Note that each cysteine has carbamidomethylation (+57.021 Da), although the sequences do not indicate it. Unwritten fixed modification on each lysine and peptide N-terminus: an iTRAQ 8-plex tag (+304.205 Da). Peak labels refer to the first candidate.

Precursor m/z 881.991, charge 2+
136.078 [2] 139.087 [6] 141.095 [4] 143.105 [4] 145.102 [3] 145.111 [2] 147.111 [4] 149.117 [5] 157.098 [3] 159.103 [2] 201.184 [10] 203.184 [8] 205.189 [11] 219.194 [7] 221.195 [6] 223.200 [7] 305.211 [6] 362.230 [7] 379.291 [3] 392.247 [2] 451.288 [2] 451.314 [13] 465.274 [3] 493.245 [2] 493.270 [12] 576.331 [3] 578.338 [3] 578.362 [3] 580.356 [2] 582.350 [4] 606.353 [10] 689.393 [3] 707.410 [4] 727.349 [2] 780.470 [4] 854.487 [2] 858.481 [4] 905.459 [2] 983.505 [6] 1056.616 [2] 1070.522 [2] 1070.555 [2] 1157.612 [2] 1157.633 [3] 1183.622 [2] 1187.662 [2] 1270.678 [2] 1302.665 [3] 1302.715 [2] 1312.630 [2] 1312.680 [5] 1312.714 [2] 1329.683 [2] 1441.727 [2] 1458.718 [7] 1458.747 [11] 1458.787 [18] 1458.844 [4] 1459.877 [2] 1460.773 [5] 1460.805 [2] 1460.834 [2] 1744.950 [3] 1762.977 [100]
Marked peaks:
  305.211 intact tag
  362.230 b1
  451.314 y1
  465.274 a2
  493.245 internal MITF
  493.270 b2
  578.362 a3
  580.356 y2
  606.353 b3
  689.393 b4-H2O
  780.470 y4
  983.505 b6
  1157.633 y7
  1183.622 b8
  1762.977 precursor
Peptide: GMITFESLEK - confident
Mods: only the fixed ones
Elemental formula: C65[13C]14H131N17[15N]2O23S
Backbone bonds with an ion: 6 of 9
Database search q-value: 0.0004
Source protein: Plasminogen receptor with a C-terminal lysine (PLGRKT, A0ABI7WPC7)
Precursor neutral mass: 1761.967 Da
Residues the ladder does not order: T4-E6, S7-L8

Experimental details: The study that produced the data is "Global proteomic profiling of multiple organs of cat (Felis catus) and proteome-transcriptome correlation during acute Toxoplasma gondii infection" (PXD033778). The sample was obtained from Felis catus. Sample conditions: time: 7 days post-infection. The proteins were cleaved with trypsin. The measurements were made on TripleTOF 5600.